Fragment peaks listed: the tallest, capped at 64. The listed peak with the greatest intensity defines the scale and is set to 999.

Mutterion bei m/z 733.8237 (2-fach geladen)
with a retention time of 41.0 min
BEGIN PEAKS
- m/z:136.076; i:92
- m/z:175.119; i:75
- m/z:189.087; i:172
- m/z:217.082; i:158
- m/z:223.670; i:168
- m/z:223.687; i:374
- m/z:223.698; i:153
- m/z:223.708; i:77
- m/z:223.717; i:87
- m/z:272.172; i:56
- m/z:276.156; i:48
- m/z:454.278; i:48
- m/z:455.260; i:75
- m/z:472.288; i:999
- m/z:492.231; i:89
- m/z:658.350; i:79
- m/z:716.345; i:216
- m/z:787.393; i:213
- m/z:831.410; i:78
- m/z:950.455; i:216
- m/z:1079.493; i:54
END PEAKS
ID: SEGNEYEADPSLR
How sure: high, 99%
Modifications: none; Precursor error: +0.5 ppm; Explained intensity: 62%; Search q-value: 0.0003; Protein: non-specific serine/threonine protein kinase (KK1_039971, A0A151R897); Protein positions: 326-338; Taxon: Cajanus cajan; Precursor neutral mass: 1465.633 Da
Peak annotations:
BEGIN PEAKS
- m/z:136.076; i:92; ann:immonium Y
- m/z:175.119; i:75; ann:y1
- m/z:189.087; i:172; ann:a2
- m/z:217.082; i:158; ann:b2
- m/z:223.670; i:168; ann:?
- m/z:223.687; i:374; ann:?
- m/z:223.698; i:153; ann:?
- m/z:223.708; i:77; ann:?
- m/z:223.717; i:87; ann:?
- m/z:272.172; i:56; ann:?
- m/z:276.156; i:48; ann:?
- m/z:454.278; i:48; ann:y4-H2O
- m/z:455.260; i:75; ann:y4-NH3
- m/z:472.288; i:999; ann:y4
- m/z:492.231; i:89; ann:?
- m/z:658.350; i:79; ann:y6
- m/z:716.345; i:216; ann:?
- m/z:787.393; i:213; ann:y7
- m/z:831.410; i:78; ann:?
- m/z:950.455; i:216; ann:y8
- m/z:1079.493; i:54; ann:y9
END PEAKS

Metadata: organism=Cajanus cajan. Experimental condition: material: leaf. Digestion was done with trypsin. Instrument used: Q Exactive HF.